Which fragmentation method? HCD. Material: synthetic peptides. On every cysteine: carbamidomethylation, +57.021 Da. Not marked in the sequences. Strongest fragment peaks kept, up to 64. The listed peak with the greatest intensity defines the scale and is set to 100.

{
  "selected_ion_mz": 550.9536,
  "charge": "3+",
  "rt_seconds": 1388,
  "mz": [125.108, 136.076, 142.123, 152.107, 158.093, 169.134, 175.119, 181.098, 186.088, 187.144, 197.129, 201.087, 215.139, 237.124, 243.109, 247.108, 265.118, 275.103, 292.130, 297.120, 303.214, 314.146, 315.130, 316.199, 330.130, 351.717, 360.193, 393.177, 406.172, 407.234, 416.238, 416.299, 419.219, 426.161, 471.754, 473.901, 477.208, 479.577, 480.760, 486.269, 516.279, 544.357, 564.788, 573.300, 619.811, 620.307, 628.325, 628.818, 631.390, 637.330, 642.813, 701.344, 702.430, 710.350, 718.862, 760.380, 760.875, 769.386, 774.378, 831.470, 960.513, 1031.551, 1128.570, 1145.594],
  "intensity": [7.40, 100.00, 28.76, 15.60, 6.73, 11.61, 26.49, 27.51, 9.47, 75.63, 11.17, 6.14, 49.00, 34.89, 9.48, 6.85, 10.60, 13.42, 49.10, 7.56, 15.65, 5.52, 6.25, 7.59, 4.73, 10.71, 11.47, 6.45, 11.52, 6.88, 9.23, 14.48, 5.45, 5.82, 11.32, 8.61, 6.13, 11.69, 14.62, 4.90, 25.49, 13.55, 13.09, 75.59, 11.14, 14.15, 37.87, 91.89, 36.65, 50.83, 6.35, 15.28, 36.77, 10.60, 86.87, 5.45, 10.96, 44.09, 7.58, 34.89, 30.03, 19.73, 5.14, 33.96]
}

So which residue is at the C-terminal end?
R, that is, arginine.

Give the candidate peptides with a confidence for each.
LTYQNAEEASQIKR, probability 99%

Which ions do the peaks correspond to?
136.076 is Imm-Y, 158.093 is y1-NH3, 175.119 is y1, 186.088 is int. NA, 187.144 is a2, 197.129 is b2-H2O, 201.087 is int. AE, 215.139 is b2, 237.124 is int. TY-CO, 243.109 is int. QN, 247.108 is int. TY-H2O, 265.118 is int. TY, 292.130 is int. YQ, 297.120 is int. NAE-H2O, 303.214 is y2, 314.146 is int. QNA, 315.130 is int. NAE, 316.199 is y5++, 330.130 is int. AEE, 351.717 is y6++, 360.193 is b3-H2O, 393.177 is int. TYQ, 406.172 is int. YQN, 407.234 is y7-H2O++, 416.238 is y7++, 416.299 is y3, 471.754 is y8-H2O++, 477.208 is int. YQNA, 479.577 is y12+++, 480.760 is y8++, 516.279 is y9++, 544.357 is y4, 564.788 is y10-NH3++, 573.300 is y10++, 620.307 is b5, 628.325 is y11-H2O++, 628.818 is y11-NH3++, 631.390 is y5, 637.330 is y11++, 702.430 is y6, 710.350 is y12-NH3++, 718.862 is y12++, 760.380 is y13-H2O++, 760.875 is y13-NH3++, 769.386 is y13++, 831.470 is y7, 960.513 is y8, 1031.551 is y9, 1128.570 is y10-NH3, 1145.594 is y10